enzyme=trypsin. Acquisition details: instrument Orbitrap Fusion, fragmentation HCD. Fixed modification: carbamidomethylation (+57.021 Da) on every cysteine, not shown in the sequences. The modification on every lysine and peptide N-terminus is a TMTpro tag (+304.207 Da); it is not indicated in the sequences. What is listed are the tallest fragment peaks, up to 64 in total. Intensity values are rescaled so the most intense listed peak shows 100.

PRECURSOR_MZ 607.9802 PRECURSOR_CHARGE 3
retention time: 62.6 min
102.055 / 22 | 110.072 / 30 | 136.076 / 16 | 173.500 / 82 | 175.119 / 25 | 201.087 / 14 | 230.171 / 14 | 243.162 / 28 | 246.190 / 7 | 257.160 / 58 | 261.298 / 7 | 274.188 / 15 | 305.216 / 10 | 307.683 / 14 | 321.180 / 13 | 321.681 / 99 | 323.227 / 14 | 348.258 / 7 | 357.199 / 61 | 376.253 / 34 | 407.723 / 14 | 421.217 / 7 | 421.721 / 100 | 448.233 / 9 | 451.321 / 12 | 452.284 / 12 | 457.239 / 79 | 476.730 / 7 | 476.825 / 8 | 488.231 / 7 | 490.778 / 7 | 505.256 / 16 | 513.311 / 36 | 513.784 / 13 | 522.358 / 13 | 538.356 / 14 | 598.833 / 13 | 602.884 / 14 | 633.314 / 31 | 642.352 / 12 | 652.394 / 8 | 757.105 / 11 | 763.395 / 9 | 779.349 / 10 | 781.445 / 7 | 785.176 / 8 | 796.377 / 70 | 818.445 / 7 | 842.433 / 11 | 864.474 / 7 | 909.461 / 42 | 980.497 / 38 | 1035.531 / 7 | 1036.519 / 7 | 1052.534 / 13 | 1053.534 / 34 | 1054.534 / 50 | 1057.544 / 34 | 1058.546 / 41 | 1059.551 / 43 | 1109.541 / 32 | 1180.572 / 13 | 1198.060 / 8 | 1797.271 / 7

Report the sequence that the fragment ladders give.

The neutral mass is 1820.919 Da for the 3+ precursor at m/z 607.9802.

y-ion ladder, read starting at the C-terminus, from H2O plus a proton (19.018):
y1 175.119: +156.101 = R
y2 274.188: +99.069 = V
y4 505.256: +231.068 = maybe A + C(+57.02); order not shown
y5 633.314: +128.058 = Q
y6 796.377: +163.063 = Y
y7 909.461: +113.084 = L/I
y8 980.497: +71.036 = A
y9 1109.541: +129.044 = E
y10 1180.572: +71.031 = A
End of the y ladder to MH+: 641.35 = an open gap

The b ladder begins at 1.007 (a proton) and is read from the N-terminus:
b1 376.253: +375.246 = A with the terminal +304.21
b2 513.311: +137.058 = H
b3 642.352: +129.041 = E
b5 842.433: +200.081 = maybe A + E; order not shown

Reading, N- to C-terminus: AHEAEALYQ[gap 231.068]VR (unresolved stretches are given as masses). Any L could be I.

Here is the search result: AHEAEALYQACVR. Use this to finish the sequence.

AC(cam) accounts for the 231.068 gap (calc. 231.068).
The peptide's calculated mass is 1820.916 Da.

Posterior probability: 0.99
Fragment annotation:
imm. E 102.055
imm. H 110.072
imm. Y 136.076
y1 175.119
int(EA) 201.087
b2++ 257.160
y2 274.188
whole tag 305.216
b3++ 321.681
a1 348.258
b4++ 357.199
b1 376.253
b5++ 421.721
b6-H2O++ 448.233
b6++ 457.239
y4-NH3 488.231
y4 505.256
b2 513.311
b7++ 513.784
y5 633.314
b3 642.352
y6-NH3 779.349
y6 796.377
b5 842.433
y7 909.461
y8 980.497
y9 1109.541
y10 1180.572